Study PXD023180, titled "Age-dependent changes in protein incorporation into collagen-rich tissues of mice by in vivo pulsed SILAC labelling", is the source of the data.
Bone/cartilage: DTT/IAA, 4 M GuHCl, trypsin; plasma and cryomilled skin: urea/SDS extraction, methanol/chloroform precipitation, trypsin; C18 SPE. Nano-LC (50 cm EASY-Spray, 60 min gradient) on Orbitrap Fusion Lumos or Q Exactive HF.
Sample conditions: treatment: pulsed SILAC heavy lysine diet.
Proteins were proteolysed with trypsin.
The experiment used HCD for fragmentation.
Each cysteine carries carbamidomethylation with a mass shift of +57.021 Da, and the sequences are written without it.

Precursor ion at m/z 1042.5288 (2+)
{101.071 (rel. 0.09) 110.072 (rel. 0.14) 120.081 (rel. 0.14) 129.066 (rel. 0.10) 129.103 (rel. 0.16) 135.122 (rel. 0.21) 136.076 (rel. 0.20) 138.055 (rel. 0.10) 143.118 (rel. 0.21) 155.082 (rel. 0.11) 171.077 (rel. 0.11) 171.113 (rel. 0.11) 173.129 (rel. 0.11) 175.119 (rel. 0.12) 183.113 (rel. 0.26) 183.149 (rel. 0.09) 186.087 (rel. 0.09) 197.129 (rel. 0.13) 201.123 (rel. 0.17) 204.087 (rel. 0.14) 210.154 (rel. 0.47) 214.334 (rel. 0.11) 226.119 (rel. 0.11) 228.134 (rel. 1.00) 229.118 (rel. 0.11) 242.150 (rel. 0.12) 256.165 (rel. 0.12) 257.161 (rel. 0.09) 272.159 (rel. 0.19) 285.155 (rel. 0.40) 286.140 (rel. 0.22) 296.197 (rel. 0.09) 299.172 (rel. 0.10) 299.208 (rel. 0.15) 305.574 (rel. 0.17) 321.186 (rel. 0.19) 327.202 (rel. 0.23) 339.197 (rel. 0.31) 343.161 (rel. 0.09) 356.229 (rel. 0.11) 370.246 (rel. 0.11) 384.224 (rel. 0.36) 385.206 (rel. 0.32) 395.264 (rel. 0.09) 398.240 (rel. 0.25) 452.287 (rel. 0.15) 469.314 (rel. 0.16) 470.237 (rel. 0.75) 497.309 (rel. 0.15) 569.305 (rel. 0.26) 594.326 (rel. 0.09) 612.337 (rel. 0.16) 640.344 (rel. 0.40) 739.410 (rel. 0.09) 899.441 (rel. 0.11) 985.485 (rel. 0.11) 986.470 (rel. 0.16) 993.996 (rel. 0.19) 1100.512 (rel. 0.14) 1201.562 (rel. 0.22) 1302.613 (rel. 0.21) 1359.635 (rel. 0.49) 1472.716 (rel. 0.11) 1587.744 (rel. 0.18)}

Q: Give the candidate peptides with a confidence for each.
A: {"GAVVGIDLGTTNSCVAVMEGK(+6.02)": "firm, 99%"}

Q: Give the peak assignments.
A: 101.071 (a2) | 129.066 (b2) | 135.122 (y1-H2O) | 143.118 (internal AV-CO) | 171.113 (internal AV) | 201.123 (internal ID-CO) | 210.154 (y2) | 228.134 (b3) | 229.118 (internal ID) | 256.165 (internal VVG) | 272.159 (internal LGT) | 286.140 (internal GID) | 299.208 (a4) | 321.186 (y3-H2O) | 327.202 (b4) | 339.197 (y3) | 356.229 (a5) | 384.224 (b5) | 385.206 (internal VGID) | 469.314 (a6) | 470.237 (y4) | 497.309 (b6) | 569.305 (y5) | 594.326 (b7-H2O) | 612.337 (b7) | 640.344 (y6) | 739.410 (y7) | 899.441 (y8) | 986.470 (y9) | 1100.512 (y10) | 1201.562 (y11) | 1302.613 (y12) | 1359.635 (y13) | 1472.716 (y14) | 1587.744 (y15)

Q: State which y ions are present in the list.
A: y2, y3, y4, y5, y6, y7, y8, y9, y10, y11, y12, y13, y14 and y15.

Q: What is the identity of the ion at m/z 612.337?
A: At m/z 612.337 the ion is b7, which denotes the first 7 residues (GAVVGID), charge 1+.